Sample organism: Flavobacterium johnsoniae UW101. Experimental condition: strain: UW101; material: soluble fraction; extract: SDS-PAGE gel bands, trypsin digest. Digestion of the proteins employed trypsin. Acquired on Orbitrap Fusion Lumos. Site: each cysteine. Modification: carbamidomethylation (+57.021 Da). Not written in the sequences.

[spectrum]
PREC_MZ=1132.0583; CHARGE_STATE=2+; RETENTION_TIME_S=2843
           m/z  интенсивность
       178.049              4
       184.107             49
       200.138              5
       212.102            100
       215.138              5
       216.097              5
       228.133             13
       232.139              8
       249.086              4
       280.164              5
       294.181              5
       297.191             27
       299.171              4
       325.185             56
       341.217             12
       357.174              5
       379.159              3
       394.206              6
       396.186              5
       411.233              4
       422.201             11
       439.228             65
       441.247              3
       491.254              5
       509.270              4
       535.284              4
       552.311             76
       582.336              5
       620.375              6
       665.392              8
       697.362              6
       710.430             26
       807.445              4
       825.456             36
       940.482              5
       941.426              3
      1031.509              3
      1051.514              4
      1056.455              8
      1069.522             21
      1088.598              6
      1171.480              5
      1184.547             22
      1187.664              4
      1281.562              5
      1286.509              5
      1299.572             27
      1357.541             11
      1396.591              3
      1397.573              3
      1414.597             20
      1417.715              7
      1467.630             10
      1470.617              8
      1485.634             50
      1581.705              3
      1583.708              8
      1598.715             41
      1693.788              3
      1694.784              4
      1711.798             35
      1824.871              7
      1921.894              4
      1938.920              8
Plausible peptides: {"[Delta:H(2)C(2)]-NALNILLADDDEDDRLFFK": "90%"}
PTMs: an acetaldehyde adduct on the N-terminus; Calculated mass: 2262.1168 Da; Precursor mass error: -6.5 ppm; Bond coverage: 15 of 18; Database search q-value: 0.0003; Protein's organism: Flavobacterium johnsoniae; Order not fixed by the main ion series: N1-A2, R15-L16, F18-K19
Matched peaks: 184.107 [a2+]; 200.138 [internal LN-CO]; 212.102 [b2+]; 228.133 [internal LN]; 294.181 [y2+]; 297.191 [a3+]; 299.171 [internal ALN]; 325.185 [b3+]; 341.217 [internal LNI]; 411.233 [a4+]; 422.201 [b4-NH3+]; 439.228 [b4+]; 441.247 [y3+]; 535.284 [b5-NH3+]; 552.311 [b5+]; 665.392 [b6+]; 710.430 [y5+]; 807.445 [y6-H2O+]; 825.456 [y6+]; 940.482 [y7+]; 1051.514 [y8-H2O+]; 1069.522 [y8+]; 1184.547 [y9+]; 1281.562 [y10-H2O+]; 1299.572 [y10+]; 1396.591 [y11-H2O+]; 1397.573 [y11-NH3+]; 1414.597 [y11+]; 1467.630 [y12-H2O+]; 1485.634 [y12+]; 1581.705 [y13-NH3+]; 1598.715 [y13+]; 1693.788 [y14-H2O+]; 1694.784 [y14-NH3+]; 1711.798 [y14+]; 1824.871 [y15+]; 1921.894 [y16-NH3+]; 1938.920 [y16+]